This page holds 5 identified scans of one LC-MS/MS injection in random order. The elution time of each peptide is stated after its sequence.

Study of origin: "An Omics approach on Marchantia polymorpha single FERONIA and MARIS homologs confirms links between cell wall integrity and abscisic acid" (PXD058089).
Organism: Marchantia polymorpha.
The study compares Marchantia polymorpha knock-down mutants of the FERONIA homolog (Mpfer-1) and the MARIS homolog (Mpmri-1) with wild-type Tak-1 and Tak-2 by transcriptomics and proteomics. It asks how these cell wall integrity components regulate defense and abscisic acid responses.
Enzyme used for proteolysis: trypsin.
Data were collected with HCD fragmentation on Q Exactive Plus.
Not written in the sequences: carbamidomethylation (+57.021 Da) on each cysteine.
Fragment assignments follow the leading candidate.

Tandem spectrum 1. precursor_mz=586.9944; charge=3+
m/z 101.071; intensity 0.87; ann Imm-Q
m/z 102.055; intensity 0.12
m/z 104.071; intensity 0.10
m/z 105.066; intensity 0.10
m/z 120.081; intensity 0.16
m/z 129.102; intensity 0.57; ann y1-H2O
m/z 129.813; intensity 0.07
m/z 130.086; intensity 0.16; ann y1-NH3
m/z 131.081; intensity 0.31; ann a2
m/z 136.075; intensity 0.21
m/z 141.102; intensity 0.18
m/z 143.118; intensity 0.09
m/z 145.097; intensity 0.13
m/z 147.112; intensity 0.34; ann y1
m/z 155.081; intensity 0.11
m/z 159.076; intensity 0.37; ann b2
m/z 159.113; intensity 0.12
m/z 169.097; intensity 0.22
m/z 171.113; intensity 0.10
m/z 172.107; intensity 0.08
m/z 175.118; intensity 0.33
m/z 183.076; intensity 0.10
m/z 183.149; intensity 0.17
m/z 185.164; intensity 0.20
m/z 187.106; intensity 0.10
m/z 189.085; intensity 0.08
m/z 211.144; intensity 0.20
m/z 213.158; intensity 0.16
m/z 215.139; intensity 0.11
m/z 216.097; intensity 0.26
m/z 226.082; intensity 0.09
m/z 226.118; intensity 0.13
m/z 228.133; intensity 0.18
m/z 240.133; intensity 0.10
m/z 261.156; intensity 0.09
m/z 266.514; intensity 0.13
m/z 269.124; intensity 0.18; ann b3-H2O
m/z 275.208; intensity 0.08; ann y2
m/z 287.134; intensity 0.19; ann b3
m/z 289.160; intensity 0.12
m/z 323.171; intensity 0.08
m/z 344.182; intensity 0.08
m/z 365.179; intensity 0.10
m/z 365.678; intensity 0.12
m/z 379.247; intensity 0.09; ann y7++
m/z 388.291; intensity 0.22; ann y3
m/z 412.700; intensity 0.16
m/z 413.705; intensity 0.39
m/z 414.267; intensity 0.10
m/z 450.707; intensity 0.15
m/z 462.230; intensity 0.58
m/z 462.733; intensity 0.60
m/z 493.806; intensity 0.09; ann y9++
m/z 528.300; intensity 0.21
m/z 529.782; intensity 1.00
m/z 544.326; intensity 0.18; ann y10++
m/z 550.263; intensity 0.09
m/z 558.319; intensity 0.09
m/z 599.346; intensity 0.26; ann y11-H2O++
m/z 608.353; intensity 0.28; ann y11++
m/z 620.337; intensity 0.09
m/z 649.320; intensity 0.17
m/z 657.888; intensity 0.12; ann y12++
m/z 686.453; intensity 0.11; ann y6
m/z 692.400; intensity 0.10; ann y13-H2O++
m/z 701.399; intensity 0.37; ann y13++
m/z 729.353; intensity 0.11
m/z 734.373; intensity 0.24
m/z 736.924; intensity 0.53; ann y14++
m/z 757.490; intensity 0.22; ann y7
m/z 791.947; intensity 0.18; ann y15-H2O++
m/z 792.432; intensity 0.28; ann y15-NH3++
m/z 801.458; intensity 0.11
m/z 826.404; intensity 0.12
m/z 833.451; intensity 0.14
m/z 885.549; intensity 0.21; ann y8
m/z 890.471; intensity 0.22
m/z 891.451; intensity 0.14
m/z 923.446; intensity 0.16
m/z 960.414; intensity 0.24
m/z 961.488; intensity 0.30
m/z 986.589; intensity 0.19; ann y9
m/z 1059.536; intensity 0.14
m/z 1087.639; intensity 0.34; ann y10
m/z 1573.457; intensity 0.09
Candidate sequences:
1) ASQASVQTTQAQAVLKK - 99%
tR = 41.0 min

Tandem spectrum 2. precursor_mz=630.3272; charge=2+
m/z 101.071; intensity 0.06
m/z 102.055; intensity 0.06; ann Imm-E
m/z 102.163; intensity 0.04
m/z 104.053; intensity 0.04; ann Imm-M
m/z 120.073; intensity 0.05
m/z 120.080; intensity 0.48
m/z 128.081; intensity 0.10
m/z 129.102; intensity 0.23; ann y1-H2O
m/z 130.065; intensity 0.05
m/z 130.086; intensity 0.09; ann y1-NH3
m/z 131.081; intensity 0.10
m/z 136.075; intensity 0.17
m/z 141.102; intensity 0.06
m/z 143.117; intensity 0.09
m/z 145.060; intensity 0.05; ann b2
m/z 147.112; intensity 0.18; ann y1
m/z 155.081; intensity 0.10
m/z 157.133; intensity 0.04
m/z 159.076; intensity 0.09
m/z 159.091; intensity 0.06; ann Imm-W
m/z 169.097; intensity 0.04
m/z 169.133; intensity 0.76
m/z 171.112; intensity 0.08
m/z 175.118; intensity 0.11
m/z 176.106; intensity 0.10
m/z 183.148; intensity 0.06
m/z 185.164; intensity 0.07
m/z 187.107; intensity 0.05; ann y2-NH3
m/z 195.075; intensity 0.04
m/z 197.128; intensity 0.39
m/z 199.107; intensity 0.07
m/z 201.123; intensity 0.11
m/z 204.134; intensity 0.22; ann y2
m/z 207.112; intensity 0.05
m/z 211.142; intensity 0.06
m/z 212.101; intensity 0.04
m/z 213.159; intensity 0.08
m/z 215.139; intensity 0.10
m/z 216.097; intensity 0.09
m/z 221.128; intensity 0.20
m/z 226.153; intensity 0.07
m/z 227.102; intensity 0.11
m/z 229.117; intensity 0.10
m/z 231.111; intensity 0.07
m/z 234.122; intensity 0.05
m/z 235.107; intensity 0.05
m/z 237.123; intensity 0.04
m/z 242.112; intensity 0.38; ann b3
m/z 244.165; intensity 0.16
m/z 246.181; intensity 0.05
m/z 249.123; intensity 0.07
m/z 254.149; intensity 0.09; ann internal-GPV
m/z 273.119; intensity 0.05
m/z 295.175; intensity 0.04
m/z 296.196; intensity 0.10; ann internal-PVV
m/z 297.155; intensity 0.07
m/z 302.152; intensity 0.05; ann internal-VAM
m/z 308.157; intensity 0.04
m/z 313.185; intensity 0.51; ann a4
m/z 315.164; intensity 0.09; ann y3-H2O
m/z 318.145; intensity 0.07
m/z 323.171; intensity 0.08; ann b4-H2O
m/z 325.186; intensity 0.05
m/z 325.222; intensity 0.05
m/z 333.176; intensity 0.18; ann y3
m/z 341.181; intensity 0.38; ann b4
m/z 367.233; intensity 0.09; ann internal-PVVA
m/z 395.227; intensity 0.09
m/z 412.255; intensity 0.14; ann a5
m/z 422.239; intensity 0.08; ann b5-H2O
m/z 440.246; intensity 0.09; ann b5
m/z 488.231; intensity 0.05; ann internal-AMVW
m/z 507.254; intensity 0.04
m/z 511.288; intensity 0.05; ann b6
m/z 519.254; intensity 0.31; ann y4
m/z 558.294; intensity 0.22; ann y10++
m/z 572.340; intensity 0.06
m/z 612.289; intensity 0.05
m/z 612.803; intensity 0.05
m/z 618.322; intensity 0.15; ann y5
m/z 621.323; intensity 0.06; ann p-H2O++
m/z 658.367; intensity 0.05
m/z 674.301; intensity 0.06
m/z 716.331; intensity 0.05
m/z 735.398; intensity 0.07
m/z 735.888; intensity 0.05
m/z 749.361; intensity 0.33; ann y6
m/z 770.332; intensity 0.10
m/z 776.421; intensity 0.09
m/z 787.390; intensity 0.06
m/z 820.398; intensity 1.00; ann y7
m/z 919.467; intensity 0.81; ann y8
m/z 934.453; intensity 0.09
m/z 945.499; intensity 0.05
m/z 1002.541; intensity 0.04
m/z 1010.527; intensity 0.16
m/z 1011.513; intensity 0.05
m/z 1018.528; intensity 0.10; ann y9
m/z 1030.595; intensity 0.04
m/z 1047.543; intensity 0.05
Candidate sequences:
1) SGPVVAMVWEGK - 99%
tR = 77.7 min

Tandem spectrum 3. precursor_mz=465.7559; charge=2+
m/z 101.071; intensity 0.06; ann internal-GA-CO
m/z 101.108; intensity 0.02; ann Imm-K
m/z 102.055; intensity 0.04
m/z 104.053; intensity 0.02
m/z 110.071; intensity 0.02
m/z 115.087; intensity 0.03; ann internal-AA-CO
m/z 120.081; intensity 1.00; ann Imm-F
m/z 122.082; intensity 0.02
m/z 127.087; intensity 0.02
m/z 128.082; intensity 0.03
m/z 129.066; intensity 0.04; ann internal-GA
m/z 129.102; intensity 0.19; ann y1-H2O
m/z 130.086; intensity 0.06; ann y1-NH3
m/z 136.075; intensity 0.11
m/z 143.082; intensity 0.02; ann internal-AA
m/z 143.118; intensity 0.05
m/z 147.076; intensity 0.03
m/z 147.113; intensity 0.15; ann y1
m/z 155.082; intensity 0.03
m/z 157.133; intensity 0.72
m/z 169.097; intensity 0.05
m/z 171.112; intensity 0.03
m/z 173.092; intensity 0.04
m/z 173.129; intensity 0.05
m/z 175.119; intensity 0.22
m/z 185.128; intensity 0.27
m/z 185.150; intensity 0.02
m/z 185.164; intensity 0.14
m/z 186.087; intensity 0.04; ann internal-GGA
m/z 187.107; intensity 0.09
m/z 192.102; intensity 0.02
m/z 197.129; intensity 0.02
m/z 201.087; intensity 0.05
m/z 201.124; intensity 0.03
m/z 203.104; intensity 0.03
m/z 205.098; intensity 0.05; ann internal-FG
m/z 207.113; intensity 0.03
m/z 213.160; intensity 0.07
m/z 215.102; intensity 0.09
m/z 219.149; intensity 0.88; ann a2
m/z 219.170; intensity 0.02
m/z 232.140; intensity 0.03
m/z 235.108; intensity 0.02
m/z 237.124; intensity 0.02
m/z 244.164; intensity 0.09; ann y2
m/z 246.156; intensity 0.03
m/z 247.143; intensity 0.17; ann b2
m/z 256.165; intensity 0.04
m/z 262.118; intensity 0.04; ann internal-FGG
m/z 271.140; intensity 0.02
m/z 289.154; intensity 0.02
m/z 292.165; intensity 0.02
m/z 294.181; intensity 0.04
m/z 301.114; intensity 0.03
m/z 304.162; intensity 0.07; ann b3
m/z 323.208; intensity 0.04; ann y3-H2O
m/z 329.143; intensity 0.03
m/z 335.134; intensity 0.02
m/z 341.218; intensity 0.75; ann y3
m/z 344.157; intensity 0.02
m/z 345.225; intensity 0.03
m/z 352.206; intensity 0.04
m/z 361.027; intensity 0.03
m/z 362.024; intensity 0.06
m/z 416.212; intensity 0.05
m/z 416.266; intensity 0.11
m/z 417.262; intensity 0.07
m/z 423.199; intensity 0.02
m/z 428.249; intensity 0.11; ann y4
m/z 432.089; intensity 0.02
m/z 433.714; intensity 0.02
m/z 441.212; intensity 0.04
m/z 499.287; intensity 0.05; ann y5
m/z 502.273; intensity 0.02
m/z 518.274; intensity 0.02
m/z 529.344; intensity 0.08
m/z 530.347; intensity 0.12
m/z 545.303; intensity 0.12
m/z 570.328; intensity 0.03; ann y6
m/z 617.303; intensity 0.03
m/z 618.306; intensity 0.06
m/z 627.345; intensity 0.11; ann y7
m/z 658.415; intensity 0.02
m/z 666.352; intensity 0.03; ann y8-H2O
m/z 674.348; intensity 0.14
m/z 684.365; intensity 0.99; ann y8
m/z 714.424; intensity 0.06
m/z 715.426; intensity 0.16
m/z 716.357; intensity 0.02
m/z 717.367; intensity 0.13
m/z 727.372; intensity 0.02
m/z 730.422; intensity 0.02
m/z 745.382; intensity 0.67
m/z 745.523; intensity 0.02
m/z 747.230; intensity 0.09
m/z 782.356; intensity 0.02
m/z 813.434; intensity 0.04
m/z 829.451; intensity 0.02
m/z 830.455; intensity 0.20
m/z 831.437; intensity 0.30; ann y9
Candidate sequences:
1) VFGGAASPPK - 99%
tR = 32.3 min

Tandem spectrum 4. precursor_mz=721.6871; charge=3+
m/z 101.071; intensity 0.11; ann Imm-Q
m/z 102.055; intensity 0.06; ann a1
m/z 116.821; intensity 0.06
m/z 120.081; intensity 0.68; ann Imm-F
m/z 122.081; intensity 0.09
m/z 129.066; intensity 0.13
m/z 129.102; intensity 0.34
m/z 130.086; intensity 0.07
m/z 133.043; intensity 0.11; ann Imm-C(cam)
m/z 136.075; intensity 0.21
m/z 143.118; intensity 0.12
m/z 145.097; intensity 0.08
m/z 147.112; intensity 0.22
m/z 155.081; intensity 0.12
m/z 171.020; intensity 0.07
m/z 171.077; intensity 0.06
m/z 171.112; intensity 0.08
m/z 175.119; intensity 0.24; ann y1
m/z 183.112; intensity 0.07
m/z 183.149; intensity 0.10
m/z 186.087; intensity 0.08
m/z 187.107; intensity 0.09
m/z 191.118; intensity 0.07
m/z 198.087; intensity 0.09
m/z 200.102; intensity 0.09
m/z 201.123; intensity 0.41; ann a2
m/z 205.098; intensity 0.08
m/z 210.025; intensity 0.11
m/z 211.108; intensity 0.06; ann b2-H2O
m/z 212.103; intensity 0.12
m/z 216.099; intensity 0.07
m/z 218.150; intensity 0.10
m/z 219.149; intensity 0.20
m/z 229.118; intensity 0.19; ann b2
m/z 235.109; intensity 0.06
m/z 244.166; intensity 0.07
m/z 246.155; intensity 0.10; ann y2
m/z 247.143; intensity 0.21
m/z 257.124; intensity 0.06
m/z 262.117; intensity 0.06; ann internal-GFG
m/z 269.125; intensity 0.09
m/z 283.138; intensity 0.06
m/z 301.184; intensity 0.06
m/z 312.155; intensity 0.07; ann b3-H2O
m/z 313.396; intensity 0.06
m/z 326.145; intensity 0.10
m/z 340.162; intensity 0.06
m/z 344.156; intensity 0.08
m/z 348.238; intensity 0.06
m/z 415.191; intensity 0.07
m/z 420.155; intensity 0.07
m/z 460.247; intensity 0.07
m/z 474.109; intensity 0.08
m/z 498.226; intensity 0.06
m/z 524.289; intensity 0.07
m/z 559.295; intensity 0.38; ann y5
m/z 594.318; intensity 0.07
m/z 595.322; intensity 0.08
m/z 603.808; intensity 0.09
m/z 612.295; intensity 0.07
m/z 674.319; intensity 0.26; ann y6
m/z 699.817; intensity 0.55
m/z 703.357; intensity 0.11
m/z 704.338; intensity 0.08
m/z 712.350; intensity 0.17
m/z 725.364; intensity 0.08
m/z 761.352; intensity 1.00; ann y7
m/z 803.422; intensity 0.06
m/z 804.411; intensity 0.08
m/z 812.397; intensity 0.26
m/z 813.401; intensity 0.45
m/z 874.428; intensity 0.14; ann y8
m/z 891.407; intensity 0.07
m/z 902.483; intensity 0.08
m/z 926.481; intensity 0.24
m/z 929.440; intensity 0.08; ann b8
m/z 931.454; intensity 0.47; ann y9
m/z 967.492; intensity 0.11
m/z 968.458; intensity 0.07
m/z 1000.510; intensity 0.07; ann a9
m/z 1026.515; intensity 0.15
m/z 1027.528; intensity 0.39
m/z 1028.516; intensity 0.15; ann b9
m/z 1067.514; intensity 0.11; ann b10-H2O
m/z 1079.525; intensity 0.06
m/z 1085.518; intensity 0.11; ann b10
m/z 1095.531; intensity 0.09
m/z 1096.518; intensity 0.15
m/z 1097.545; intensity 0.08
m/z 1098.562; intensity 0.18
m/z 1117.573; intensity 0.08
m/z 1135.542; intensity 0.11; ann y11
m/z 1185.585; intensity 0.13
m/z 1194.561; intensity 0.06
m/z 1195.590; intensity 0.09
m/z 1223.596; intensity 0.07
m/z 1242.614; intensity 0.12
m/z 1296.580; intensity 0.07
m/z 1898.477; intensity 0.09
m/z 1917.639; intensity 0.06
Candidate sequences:
1) EVTDKPVCVGFGISN(deam)GQQAR - 99%
tR = 66.6 min

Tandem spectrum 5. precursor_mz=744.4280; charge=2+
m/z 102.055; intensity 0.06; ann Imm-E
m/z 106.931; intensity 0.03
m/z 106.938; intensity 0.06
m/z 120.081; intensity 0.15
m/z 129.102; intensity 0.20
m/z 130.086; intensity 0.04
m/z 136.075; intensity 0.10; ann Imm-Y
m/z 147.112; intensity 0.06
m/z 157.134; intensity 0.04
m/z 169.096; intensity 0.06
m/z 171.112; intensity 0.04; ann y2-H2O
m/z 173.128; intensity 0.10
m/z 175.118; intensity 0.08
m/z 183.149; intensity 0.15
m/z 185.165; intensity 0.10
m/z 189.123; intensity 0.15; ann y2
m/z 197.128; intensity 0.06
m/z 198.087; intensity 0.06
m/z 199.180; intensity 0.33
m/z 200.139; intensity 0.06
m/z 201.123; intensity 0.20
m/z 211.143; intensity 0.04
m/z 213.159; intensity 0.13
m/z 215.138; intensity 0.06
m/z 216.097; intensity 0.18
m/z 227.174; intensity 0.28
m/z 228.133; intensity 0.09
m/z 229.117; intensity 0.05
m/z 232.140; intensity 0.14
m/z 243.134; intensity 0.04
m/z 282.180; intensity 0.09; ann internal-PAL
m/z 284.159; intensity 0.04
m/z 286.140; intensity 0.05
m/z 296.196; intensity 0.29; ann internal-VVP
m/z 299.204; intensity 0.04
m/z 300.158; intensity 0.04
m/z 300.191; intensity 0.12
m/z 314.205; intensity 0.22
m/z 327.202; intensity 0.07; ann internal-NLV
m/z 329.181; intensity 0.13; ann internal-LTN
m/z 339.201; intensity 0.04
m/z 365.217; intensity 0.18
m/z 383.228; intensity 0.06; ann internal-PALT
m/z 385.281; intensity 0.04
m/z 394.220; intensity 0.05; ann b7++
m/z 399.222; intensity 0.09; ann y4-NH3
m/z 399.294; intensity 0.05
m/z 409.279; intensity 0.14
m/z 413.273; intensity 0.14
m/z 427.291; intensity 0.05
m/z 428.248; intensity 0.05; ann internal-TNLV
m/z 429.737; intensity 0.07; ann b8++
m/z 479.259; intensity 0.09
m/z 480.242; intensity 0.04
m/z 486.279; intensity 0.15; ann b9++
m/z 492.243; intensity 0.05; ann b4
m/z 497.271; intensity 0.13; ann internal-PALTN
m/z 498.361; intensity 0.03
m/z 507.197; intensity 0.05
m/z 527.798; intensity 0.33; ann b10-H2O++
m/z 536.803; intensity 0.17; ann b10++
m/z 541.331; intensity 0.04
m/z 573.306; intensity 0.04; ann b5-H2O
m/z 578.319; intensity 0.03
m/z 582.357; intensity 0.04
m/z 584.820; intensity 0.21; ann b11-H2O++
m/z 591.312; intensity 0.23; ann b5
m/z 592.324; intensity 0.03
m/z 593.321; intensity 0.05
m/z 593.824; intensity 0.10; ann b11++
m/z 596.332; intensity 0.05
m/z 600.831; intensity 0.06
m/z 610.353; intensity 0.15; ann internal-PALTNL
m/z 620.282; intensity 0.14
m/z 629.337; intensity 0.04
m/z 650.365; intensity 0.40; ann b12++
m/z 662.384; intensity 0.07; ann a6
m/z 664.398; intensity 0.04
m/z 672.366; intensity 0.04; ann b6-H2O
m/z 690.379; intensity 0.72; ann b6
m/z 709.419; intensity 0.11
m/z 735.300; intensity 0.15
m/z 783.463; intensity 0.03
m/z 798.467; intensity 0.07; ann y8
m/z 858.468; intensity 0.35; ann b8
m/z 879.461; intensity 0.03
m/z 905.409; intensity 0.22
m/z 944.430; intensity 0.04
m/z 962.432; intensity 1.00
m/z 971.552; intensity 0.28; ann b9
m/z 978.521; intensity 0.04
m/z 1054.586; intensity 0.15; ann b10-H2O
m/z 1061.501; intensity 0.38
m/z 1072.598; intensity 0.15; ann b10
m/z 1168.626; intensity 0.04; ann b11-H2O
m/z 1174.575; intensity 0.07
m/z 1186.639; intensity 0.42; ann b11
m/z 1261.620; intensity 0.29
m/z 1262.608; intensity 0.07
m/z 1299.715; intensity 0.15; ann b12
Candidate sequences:
1) KYAEVVPALTNLVA - 99%
tR = 86.4 min